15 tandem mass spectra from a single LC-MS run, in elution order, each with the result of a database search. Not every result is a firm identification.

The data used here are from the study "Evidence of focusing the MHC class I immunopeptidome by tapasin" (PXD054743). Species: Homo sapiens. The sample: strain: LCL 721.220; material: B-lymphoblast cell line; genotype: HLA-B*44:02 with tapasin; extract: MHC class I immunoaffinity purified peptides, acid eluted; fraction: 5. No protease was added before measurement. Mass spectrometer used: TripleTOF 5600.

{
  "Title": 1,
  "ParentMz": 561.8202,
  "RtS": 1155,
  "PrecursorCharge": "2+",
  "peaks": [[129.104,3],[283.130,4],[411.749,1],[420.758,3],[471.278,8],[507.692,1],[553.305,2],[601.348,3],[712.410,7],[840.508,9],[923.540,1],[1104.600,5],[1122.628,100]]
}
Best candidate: NAERLKKTY, probability 90%
Chemical formula: C49H83N15O15
Theoretical neutral mass: 1121.6193 Da
Intensity explained: 92%
Source protein: A-kinase anchor protein 13 (AKAP13, Q12802)
Precursor neutral mass: 1121.626 Da
Peak assignments:
p: 1122.628
b7: 840.508
b8++: 471.278
b6: 712.410
y2: 283.130
b7++: 420.758
p-NH3++: 553.305
b8-H2O: 923.540
b7-H2O++: 411.749

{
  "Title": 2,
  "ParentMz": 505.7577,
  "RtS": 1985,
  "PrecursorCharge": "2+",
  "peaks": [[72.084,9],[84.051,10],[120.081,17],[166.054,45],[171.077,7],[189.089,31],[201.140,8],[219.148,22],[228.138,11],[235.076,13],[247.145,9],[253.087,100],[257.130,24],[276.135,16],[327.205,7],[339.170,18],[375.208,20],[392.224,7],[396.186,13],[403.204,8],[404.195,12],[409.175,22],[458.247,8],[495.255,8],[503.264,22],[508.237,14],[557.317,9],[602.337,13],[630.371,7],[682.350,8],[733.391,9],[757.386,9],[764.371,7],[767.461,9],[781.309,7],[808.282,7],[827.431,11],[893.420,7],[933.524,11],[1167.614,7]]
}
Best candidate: VFQQVGVSM(ox), probability 90%
Chemical formula: C44H71N11O14S
Theoretical neutral mass: 1009.4903 Da
Intensity explained: 65%
Source protein: Mitochondrial fission regulator 1 (MTFR1, Q15390)
Precursor neutral mass: 1009.501 Da
Peak assignments:
y2: 253.087
y1: 166.054
y2-CH4SO: 189.089
b4: 503.264
a2: 219.148
y4: 409.175
b3: 375.208
Imm-F: 120.081
int FQ: 276.135
y5: 508.237
y2-H2O: 235.076
b5: 602.337
int FQQ: 404.195
b8-H2O: 827.431
Imm-V: 72.084
b2: 247.145
y8-H2O: 893.420
y7: 764.371

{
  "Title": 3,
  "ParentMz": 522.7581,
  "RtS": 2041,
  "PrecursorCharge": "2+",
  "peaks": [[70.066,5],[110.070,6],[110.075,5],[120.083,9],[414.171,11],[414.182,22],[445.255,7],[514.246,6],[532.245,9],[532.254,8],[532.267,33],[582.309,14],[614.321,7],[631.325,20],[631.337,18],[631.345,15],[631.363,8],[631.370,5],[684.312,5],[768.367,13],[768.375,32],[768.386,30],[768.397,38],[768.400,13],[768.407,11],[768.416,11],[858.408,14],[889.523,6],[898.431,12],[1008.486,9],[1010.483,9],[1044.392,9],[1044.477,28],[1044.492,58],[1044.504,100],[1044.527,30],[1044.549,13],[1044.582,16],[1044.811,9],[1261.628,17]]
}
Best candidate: FEHVNGRW, probability 99%
Chemical formula: C48H65N15O12
Theoretical neutral mass: 1043.4937 Da
Intensity explained: 34%
Source protein: Chromodomain-helicase-DNA-binding protein 4 (CHD4, Q14839)
Precursor neutral mass: 1043.502 Da
Peak assignments:
p: 1044.504
y4: 532.267
y6: 768.386
b3: 414.182
y5: 631.337
Imm-F: 120.083
y5-NH3: 614.321
p-NH3++: 514.246
Imm-H: 110.070
b6: 684.312

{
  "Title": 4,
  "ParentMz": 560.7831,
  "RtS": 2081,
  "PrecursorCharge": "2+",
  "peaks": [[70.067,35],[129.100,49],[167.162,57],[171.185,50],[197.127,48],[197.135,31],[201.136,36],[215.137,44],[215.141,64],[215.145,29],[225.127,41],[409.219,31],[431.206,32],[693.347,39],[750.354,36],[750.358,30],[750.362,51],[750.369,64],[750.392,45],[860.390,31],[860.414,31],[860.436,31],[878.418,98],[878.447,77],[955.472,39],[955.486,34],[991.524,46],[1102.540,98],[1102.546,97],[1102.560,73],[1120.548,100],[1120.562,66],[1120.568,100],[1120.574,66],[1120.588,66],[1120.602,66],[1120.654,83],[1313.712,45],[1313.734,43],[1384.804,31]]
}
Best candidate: ELQGFHRSF, probability 99%
Chemical formula: C51H73N15O14
Theoretical neutral mass: 1119.5461 Da
Intensity explained: 25%
Source protein: MAP kinase-interacting serine/threonine-protein kinase 2 (MKNK2, Q9HBH9)
Precursor neutral mass: 1119.552 Da
Peak assignments:
p: 1120.548
y7: 878.418
a2: 215.141
y6: 750.369
b2-H2O: 225.127
y5: 693.347
b8: 955.472
y7-NH3++: 431.206
y7-H2O: 860.414
y3: 409.219

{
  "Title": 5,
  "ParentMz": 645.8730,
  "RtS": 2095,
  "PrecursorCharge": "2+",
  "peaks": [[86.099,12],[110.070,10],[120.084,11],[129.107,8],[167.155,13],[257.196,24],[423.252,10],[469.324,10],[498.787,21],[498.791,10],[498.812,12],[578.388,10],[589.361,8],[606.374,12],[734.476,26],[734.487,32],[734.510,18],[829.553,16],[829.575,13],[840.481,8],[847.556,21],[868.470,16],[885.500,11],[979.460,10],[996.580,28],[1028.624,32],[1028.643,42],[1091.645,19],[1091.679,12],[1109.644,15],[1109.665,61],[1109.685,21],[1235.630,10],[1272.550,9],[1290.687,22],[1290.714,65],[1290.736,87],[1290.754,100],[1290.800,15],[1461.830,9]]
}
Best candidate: FDARKLHKLY, probability 75%
Precursor neutral mass: 1289.731 Da
Peak assignments:
p: 1290.736
b9: 1109.665
y8: 1028.643
b8: 996.580
b9-H2O: 1091.645
b7: 868.470
Imm-L/I: 86.099
Imm-H: 110.070
int ARKL: 469.324
b8++: 498.791
a7: 840.481

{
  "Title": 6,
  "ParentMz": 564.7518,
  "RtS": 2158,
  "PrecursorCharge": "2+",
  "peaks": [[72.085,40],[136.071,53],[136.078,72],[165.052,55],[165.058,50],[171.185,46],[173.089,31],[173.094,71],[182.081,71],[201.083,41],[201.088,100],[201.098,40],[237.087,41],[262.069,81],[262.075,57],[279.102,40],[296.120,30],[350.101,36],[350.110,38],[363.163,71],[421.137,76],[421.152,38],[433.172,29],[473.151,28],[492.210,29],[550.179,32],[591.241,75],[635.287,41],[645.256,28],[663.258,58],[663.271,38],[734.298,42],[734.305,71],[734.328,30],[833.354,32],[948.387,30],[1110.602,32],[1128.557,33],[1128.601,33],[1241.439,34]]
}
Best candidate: AEISDM(ox)AVNY, probability 95%
Chemical formula: C47H73N11O19S
Theoretical neutral mass: 1127.4805 Da
Intensity explained: 34%
Precursor neutral mass: 1127.489 Da
Peak assignments:
b2: 201.088
int SDM(ox)A: 421.137
Imm-Y: 136.078
b7: 734.305
y1: 182.081
a2: 173.094
y2-NH3: 279.102
b6: 663.271
int SDM(ox): 350.101
y2: 296.120
b6-H2O: 645.256

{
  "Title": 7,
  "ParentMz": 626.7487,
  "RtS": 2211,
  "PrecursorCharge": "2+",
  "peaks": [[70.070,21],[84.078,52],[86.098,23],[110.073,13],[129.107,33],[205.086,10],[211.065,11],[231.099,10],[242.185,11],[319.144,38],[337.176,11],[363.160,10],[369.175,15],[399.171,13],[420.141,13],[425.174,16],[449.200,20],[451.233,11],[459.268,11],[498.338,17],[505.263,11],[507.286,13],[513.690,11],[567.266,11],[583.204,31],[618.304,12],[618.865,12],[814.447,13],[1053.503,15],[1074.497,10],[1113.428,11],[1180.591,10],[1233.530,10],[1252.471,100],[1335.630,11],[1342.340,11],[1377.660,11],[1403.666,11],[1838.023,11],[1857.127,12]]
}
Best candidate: no peptide assigned
Precursor neutral mass: 1251.483 Da

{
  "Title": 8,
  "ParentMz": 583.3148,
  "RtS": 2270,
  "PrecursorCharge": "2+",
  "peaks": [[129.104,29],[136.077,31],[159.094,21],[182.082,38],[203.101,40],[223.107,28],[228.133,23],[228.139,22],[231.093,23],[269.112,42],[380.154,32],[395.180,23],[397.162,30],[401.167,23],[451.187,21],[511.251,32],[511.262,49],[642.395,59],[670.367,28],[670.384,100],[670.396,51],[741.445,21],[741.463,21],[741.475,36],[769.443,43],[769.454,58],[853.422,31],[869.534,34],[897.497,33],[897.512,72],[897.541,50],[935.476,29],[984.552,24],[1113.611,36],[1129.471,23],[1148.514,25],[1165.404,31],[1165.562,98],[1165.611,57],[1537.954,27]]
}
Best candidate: AERSLLVQSY, probability 90%
Chemical formula: C51H84N14O17
Theoretical neutral mass: 1164.6139 Da
Intensity explained: 34%
Source protein: Zinc finger protein 100 (ZNF100, Q8IYN0)
Precursor neutral mass: 1164.615 Da
Peak assignments:
b6: 670.384
b8: 897.512
a6: 642.395
b7: 769.454
p: 1165.611
y2: 269.112
y1: 182.082
Imm-Y: 136.077
b9: 984.552
a7: 741.463

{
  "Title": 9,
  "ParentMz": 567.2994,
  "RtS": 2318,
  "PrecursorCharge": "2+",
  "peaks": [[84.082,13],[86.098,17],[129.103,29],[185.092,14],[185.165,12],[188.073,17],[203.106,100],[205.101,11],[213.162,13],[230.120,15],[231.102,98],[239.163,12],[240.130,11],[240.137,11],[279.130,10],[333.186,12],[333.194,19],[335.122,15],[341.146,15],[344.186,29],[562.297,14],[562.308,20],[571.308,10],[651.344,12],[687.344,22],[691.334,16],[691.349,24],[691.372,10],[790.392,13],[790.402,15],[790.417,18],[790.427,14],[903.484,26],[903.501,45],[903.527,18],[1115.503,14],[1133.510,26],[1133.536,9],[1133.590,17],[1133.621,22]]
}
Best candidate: none found
Precursor neutral mass: 1132.584 Da

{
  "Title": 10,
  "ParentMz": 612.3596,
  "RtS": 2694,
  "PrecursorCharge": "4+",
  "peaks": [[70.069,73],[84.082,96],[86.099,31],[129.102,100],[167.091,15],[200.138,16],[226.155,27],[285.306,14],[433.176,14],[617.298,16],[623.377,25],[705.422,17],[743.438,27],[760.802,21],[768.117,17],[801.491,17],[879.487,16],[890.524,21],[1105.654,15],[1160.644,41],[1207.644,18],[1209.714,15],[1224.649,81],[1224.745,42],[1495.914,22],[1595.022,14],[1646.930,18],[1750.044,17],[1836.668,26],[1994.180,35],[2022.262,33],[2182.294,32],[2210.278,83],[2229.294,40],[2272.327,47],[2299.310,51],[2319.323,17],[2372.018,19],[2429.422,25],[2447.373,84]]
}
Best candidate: unknown
Precursor neutral mass: 2445.409 Da

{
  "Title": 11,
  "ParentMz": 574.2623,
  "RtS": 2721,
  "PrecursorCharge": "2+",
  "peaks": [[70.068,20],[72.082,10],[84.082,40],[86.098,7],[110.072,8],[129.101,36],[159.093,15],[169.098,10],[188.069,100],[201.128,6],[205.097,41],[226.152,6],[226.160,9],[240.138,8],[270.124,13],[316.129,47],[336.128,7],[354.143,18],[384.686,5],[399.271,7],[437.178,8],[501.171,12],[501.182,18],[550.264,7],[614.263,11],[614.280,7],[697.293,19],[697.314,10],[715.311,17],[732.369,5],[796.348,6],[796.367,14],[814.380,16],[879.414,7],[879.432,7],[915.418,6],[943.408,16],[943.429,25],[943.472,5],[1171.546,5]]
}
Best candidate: TDHM(ox)LTVEW, probability 99%
Chemical formula: C50H74N12O17S
Theoretical neutral mass: 1146.5016 Da
Intensity explained: 42%
Source protein: Branched-chain-amino-acid aminotransferase, cytosolic (BCAT1, P54687)
Precursor neutral mass: 1146.510 Da
Peak assignments:
y2-H2O: 316.129
y1: 205.097
b8: 943.429
b6-H2O: 697.293
b3: 354.143
b6: 715.311
b7: 814.380
Imm-W: 159.093
b7-H2O: 796.367
b5: 614.263
Imm-V: 72.082
b4-CH4SO: 437.178
Imm-H: 110.072
b3-H2O: 336.128
Imm-L/I: 86.098
b5-CH4SO: 550.264

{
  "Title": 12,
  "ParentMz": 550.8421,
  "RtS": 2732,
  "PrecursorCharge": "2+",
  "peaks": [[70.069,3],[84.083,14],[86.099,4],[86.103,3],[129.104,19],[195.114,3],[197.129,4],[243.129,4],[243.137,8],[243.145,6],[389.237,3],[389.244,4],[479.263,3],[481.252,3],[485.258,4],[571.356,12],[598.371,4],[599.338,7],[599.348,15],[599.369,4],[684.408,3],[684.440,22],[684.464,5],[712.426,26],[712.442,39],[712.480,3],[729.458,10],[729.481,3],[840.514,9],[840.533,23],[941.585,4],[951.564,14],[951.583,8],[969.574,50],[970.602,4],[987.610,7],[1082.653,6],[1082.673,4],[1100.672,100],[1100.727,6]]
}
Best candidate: REISLLKEL, probability 80%
Precursor neutral mass: 1099.670 Da
Peak assignments:
p: 1100.672
b8: 969.574
b6: 712.442
b7: 840.533
y6-H2O: 684.440
b5: 599.348
b8-H2O: 951.564
a5: 571.356
y2-H2O: 243.137
Imm-L/I: 86.099
a8: 941.585
y5-NH3: 598.371
y3: 389.237

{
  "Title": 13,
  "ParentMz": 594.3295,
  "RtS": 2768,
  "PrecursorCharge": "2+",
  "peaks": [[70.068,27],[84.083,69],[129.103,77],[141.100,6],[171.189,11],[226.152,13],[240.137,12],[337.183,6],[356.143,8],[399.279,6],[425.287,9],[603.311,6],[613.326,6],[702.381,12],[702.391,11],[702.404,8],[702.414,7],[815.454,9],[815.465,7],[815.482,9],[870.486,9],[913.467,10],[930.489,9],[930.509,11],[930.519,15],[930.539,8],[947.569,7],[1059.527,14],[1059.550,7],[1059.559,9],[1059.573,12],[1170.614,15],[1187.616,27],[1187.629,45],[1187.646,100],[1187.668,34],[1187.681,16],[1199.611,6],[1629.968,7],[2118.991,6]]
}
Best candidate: KEDIVERLW, probability 90%
Chemical formula: C54H86N14O16
Theoretical neutral mass: 1186.6346 Da
Intensity explained: 25%
Source protein: Unhealthy ribosome biogenesis protein 2 homolog (URB2, Q14146)
Precursor neutral mass: 1186.644 Da
Peak assignments:
p: 1187.646
b2-H2O: 240.137
y5: 702.391
y7: 930.509
y7-NH3: 913.467
y6: 815.482
b3-NH3: 356.143
y8: 1059.550

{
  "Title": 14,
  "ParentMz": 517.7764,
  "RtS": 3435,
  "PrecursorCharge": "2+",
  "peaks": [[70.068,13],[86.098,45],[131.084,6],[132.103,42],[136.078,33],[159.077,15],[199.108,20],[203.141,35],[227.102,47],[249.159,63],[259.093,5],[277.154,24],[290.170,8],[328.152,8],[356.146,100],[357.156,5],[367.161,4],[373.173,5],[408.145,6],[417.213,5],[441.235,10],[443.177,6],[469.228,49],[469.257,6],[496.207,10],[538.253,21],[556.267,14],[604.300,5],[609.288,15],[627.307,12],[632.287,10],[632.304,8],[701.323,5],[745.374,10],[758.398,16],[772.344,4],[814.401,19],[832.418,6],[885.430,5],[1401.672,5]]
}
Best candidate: YLPEELSAL, probability 90%
Chemical formula: C48H75N9O16
Theoretical neutral mass: 1033.5332 Da
Intensity explained: 79%
Source protein: Methionine--tRNA ligase, cytoplasmic (MARS1, P56192)
Precursor neutral mass: 1033.538 Da
Peak assignments:
int PEE: 356.146
a2: 249.159
int LPEE: 469.228
int PE: 227.102
Imm-L/I: 86.098
y1: 132.103
y2: 203.141
Imm-Y: 136.078
b2: 277.154
int PE-CO: 199.108
b7-H2O: 814.401
y7: 758.398
int SA: 159.077
Imm-P: 70.068
b5: 632.287
b6: 745.374
y3: 290.170
b7: 832.418
b8-H2O: 885.430
int EE: 259.093
a5: 604.300

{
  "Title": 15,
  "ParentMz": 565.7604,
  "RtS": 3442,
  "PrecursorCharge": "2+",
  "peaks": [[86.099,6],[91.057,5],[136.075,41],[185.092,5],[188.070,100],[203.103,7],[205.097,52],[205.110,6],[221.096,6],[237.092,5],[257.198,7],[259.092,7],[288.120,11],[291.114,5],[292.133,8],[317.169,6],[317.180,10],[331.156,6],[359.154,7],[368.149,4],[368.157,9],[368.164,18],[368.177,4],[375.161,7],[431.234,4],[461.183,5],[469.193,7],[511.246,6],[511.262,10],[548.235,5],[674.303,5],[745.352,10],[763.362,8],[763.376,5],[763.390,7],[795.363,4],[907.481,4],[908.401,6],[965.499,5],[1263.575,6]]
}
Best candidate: TEGALGYAYW, probability 80%
Precursor neutral mass: 1129.506 Da
Peak assignments:
y1: 205.097
Imm-Y: 136.075
b3: 288.120
b8-H2O: 745.352
y2: 368.157
b8: 763.362
b4: 359.154
a2: 203.103
Imm-L/I: 86.099
b9-H2O: 908.401
b6-H2O: 511.246
b7-H2O: 674.303